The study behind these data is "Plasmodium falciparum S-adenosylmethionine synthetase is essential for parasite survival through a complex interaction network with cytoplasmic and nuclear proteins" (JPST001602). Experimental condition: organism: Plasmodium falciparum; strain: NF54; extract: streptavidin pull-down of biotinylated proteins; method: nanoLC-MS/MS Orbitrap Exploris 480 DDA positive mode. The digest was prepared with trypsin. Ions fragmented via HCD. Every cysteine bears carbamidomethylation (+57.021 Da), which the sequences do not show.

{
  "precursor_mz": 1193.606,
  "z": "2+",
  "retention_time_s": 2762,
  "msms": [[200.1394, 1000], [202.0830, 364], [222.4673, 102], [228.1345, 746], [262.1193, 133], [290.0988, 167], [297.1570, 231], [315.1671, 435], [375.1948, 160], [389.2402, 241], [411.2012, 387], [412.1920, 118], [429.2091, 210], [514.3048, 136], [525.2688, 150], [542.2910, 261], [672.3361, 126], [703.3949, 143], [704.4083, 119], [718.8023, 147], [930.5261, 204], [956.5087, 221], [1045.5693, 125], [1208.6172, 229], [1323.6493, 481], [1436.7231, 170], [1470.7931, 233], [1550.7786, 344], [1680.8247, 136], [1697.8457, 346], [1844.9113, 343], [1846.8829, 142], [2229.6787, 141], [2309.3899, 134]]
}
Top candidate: NISNIFFNIDYDNLNSILEK
Probability correct: 99%
Modified residues: none
Formula: C108H164N26O35
Calculated monoisotopic mass: 2385.1852 Da
Marked peaks: a2 at 200.1394; internal-SN at 202.0830; b2 at 228.1345; internal-FN at 262.1193; b3-18 at 297.1570; b3 at 315.1671; y3 at 389.2402; b4-18 at 411.2012; b4 at 429.2091; b5-17 at 525.2688; b5 at 542.2910; b6-17 at 672.3361; y6 at 703.3949; y8 at 930.5261; y9 at 1045.5693; y10 at 1208.6172; y11 at 1323.6493; y12 at 1436.7231; y13 at 1550.7786; y14-17 at 1680.8247; y14 at 1697.8457; y15 at 1844.9113